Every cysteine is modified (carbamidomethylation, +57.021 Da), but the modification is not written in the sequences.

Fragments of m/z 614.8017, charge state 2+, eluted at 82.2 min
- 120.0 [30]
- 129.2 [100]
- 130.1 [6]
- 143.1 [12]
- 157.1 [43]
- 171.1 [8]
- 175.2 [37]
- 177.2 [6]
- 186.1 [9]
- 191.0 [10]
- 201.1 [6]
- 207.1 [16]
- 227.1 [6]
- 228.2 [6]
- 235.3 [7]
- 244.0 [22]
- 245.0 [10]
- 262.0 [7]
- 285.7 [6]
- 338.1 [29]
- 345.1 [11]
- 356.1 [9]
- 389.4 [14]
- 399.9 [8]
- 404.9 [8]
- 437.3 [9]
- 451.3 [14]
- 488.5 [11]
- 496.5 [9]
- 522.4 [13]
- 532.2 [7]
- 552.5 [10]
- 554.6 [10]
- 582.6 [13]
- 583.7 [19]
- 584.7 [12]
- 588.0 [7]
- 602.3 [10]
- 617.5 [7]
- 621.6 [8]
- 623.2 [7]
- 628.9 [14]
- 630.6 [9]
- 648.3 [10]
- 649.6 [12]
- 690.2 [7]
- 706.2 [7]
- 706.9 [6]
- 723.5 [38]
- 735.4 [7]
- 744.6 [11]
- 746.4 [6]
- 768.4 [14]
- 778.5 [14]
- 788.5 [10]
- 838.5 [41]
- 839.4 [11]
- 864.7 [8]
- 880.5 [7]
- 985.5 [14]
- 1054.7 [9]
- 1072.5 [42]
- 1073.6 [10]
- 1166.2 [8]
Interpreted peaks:
y1: 175.2
y2: 338.1
y3: 451.3
y4: 522.4
y6: 723.5
y7: 838.5
y8: 985.5
y9: 1072.5
b1: 157.1
b2: 244.0
b7: 778.5
b6-NH3: 690.2
a1: 129.2
imm(F): 120.0
y7 isotope: 839.4
y9 isotope: 1073.6
Call: [Carbamyl]-ISFDSNALYR
Estimated confidence: 90%
Not ruled out: n/a
Modified residues: carbamylation on the N-terminus
Formula: C54H81N15O18
Theoretical neutral mass: 1227.5884 Da
Mass error: +0.4 ppm
Matched intensity: 51%
Backbone bonds with an ion: 8 of 9
Protein: Succinate--CoA ligase [ADP-forming] subunit beta (sucC, A0A1S1P7B2)
Residues: 226-235
Protein's organism: Methylorubrum extorquens
Observed mass: 1227.589 Da

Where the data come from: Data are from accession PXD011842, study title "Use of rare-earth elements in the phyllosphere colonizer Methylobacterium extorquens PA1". This one is from Methylorubrum extorquens PA1. The sample: strain: PA1; material: bacterial cells. The protein sample was treated with trypsin for digestion. The spectra come from Orbitrap Fusion, and fragmentation was by HCD. Fragment m/z values are accurate only to about 0.5.